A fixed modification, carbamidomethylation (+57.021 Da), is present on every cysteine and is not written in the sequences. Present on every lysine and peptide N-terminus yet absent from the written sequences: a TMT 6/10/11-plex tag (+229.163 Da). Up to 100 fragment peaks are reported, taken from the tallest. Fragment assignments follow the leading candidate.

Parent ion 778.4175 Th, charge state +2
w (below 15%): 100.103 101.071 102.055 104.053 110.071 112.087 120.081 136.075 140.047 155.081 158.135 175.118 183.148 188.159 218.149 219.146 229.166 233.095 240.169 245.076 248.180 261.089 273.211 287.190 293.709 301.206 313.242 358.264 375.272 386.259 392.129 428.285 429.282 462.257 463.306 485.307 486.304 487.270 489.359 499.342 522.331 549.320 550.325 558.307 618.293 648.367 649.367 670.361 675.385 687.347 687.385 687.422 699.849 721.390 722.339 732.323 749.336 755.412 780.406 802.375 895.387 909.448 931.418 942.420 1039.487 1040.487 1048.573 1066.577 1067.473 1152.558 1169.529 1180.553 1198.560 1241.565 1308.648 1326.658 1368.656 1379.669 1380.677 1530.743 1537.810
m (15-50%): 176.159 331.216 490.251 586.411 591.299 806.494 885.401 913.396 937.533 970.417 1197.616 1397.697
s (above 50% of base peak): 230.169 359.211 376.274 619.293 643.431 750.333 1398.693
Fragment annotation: 376.274 (y1 +K), 489.359 (y2 +I), 586.411 (y3 +P), 643.431 (y4 +G), 806.494 (y5 +Y), 937.533 (y6 +M), 1066.577 (y7 +E), 1197.616 (y8 +M), 359.211 (b1 +E), 490.251 (b2 +M), 619.293 (b3 +E), 750.333 (b4 +M), 913.396 (b5 +Y), 970.417 (b6 +G), 1067.473 (b7 +P), 1180.553 (b8 +I), 358.264 (y1-H2O), 1048.573 (y7-H2O), 732.323 (b4-H2O), 895.387 (b5-H2O), 331.216 (a1), 462.257 (a2), 591.299 (a3), 722.339 (a4), 885.401 (a5), 942.420 (a6), 1152.558 (a8), 155.081 (GP internal), 233.095 (ME-CO internal), 261.089 (ME internal), 392.129 (MEM internal), 102.055 (imm. E), 104.053 (imm. M), 136.075 (imm. Y), 230.169 (intact tag)
Sequences that fit:
* EMEMYGPIK (99%)
Modified residues: only the fixed ones
Molecular formula: C64[13C]8H116N12[15N]2O19S2
Cleavages seen: 8 of 8
Observed mass: 1554.820 Da
Residues the ladder does not order: none

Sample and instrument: Sampled organism(s): Nematostella vectensis. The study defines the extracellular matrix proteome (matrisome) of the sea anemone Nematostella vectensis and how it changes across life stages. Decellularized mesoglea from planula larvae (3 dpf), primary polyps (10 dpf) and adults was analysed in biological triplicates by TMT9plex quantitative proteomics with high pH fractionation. Sample conditions: material: decellularized mesoglea (extracellular matrix). enzyme=trypsin. Measurements were performed with Q Exactive as the instrument.